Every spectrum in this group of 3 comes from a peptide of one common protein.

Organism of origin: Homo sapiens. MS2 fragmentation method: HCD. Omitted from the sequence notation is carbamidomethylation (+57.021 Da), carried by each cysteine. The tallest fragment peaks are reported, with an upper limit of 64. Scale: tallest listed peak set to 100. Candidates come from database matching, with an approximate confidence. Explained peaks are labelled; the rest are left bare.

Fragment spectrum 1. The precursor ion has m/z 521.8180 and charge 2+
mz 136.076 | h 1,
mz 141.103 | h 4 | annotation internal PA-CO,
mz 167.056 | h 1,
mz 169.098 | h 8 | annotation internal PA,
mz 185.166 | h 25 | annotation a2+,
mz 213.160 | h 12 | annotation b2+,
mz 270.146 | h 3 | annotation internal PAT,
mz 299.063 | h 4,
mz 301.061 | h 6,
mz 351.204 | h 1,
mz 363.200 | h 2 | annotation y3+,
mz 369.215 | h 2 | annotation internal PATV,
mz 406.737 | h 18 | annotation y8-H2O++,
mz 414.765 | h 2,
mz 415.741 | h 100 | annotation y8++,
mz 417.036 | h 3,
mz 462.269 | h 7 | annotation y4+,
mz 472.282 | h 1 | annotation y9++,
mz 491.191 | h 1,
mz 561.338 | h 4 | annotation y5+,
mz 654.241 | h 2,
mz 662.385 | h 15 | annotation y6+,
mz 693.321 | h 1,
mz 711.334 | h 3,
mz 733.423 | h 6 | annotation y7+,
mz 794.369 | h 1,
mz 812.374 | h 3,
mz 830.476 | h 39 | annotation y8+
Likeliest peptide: VIPATVVTSR, probability 0.99

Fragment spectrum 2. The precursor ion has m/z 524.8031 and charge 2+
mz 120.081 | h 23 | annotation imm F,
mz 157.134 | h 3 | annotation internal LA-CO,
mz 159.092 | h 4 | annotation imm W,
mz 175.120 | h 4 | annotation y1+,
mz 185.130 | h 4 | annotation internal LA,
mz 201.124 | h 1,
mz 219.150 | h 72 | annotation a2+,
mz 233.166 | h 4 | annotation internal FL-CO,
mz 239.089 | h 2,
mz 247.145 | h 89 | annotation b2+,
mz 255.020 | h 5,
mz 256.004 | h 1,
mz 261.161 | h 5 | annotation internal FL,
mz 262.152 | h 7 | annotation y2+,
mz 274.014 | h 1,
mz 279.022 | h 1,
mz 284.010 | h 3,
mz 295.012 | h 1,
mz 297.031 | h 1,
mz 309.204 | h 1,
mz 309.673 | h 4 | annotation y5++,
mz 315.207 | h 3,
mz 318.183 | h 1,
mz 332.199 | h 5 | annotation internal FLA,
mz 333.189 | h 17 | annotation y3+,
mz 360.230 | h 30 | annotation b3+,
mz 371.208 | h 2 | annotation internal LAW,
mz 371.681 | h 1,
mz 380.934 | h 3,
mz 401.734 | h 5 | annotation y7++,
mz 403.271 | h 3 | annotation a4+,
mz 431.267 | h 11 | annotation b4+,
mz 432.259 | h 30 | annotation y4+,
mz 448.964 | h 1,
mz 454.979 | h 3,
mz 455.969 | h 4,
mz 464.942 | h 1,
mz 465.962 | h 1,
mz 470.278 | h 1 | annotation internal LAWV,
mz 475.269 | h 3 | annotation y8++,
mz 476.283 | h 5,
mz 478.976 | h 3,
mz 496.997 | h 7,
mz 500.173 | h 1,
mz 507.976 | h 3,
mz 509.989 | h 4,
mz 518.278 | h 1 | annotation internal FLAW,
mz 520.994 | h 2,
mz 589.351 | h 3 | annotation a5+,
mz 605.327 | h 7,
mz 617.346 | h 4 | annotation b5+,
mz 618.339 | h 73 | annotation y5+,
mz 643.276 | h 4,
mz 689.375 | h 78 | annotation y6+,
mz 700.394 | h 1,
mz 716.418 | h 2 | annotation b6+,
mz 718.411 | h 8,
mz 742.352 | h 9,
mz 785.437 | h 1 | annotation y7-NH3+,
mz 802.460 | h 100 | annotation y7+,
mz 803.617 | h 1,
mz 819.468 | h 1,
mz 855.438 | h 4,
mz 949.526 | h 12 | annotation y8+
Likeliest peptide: VFLAWVASR, probability 0.99

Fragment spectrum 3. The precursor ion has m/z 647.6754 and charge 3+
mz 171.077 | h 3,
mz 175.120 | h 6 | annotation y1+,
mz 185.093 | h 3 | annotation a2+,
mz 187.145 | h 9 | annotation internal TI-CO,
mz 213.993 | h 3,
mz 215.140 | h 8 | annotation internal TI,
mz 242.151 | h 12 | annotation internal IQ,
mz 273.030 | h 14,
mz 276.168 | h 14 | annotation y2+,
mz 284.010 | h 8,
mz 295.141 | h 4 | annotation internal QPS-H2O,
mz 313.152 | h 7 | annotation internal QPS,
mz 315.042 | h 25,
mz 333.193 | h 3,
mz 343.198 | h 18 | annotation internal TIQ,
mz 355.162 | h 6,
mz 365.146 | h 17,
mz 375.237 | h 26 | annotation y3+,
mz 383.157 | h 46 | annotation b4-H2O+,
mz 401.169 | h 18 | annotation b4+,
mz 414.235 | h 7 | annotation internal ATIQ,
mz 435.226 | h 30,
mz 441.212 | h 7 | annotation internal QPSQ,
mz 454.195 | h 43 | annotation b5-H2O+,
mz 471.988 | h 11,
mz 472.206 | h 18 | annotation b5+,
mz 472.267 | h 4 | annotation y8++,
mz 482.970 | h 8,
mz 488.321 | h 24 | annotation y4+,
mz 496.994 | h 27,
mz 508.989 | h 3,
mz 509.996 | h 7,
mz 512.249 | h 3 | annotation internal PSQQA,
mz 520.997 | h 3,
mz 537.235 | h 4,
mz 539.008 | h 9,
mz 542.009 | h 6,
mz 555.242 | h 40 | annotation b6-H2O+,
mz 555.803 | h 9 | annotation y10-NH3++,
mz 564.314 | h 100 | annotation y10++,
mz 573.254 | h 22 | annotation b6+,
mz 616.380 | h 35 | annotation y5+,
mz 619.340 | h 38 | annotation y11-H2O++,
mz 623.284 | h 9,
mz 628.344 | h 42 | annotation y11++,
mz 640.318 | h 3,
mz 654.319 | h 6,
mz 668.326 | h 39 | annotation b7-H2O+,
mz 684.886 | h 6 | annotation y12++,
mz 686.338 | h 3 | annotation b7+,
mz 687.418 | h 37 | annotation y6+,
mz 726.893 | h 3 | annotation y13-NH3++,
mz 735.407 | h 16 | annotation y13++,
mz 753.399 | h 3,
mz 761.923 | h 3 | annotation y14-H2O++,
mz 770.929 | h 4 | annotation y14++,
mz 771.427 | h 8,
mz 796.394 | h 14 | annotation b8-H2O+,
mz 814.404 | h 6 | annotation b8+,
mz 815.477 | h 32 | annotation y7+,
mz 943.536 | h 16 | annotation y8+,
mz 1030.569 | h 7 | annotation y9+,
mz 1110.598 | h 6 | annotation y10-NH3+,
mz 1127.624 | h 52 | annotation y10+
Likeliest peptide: (-17.03)-QTSTATIQPSQQAQIVTR, probability 0.99

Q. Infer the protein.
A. TOX high mobility group box family member 4 (TOX4, O94842).

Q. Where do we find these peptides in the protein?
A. VIPATVVTSR (389-398), QTSTATIQPSQQAQIVTR (404-421), VFLAWVASR (604-612).

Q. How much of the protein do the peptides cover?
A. Together they cover 37 out of 621 residues (6%).